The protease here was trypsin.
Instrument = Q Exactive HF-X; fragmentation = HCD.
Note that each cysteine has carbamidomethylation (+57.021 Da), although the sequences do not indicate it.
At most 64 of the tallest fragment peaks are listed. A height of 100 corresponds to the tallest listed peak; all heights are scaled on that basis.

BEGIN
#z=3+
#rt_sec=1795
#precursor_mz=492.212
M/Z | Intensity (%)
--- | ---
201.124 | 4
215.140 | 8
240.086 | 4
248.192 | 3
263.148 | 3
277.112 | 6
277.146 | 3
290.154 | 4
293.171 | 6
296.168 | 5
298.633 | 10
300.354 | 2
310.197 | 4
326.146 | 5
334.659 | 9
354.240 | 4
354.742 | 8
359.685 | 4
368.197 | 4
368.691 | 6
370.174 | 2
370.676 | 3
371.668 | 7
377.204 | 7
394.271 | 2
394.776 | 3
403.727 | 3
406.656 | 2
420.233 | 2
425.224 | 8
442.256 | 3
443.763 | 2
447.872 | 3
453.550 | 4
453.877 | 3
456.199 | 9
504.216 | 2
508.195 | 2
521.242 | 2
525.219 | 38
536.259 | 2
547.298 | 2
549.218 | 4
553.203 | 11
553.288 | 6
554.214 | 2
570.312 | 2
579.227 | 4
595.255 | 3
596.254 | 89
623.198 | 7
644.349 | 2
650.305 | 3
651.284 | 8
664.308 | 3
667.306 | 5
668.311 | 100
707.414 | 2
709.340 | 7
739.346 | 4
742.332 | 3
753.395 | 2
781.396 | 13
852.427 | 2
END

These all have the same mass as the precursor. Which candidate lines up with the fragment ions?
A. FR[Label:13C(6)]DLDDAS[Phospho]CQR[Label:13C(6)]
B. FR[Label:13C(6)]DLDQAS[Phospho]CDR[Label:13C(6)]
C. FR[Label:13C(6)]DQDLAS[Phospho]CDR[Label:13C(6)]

Option: C; peptide: FR[Label:13C(6)]DQDLAS[Phospho]CDR[Label:13C(6)].

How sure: 99%
What each peak is: 296.168 -> y2, 456.199 -> y3, 623.198 -> y4, 310.197 -> b2, 425.224 -> b3, 553.288 -> b4, 277.146 -> b4(2+), 668.311 -> b5, 334.659 -> b5(2+), 781.396 -> b6, 852.427 -> b7, 525.219 -> y4-H3PO4, 596.254 -> y5-H3PO4, 298.633 -> y5-H3PO4(2+), 709.340 -> y6-H3PO4, 293.171 -> b2-NH3, 536.259 -> b4-NH3, 650.305 -> b5-H2O, 651.284 -> b5-NH3, 326.146 -> b5-NH3(2+), 753.395 -> a6, 521.242 -> internal R[Label:13C(6)]DQD